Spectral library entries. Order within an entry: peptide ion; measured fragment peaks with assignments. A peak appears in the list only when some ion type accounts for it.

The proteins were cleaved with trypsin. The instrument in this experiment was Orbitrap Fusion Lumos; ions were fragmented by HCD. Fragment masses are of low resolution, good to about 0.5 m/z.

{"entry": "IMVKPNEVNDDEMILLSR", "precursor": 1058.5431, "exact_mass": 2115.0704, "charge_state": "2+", "peak_list": [[217.13,83,"a_2"],[228.20,156,"b_2-NH3"],[245.07,214,"b_2"],[344.18,59,"b_3"],[375.26,30,"y_3"],[488.34,40,"y_4"],[628.39,83,"b_11(2+)"],[823.09,143,"y_14(2+)"],[861.52,92,"y_7"],[862.71,29,"y_7 M+1"],[887.20,287,"y_15(2+)"],[976.55,92,"y_8"],[977.59,30,"y_8 M+1"],[1002.25,32,"y_17(2+)"],[1091.58,39,"y_9"],[1140.67,31,"b_10"],[1205.57,127,"y_10"],[1206.65,54,"y_10 M+1"],[1304.65,90,"y_11"],[1305.67,46,"y_11 M+1"],[1433.80,53,"y_12"],[1434.78,36,"y_12 M+1"],[1547.86,71,"y_13"],[1548.84,30,"y_13 M+1"],[1626.81,23,"y_14-H2O"],[1627.82,55,"y_14-NH3"],[1644.89,999,"y_14"],[1645.87,712,"y_14 M+1"],[1772.99,35,"y_15"],[1773.99,25,"y_15 M+1"],[1872.06,22,"y_16"],[1873.03,23,"y_16 M+1"]]}
Est. probability: 99%

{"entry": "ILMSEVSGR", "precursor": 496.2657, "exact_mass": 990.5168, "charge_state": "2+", "peak_list": [[175.14,24,"y_1"],[199.17,400,"a_2"],[227.18,220,"b_2"],[319.26,42,"y_3"],[383.36,35,"y_7(2+)"],[418.28,108,"y_4"],[419.28,26,"y_4 M+1"],[487.44,32,"precursor-H2O(2+)"],[547.34,109,"y_5"],[548.28,33,"y_5 M+1"],[616.35,28,"y_6-H2O"],[617.37,29,"y_6-NH3"],[618.32,15,"y_6-NH3 M+1"],[634.36,533,"y_6"],[635.37,180,"y_6 M+1"],[747.41,54,"y_7-H2O"],[748.40,67,"y_7-NH3"],[749.47,17,"y_7-NH3 M+1"],[765.40,999,"y_7"],[766.38,470,"y_7 M+1"],[878.48,246,"y_8"],[879.44,121,"y_8 M+1"]]}
Est. probability: 99%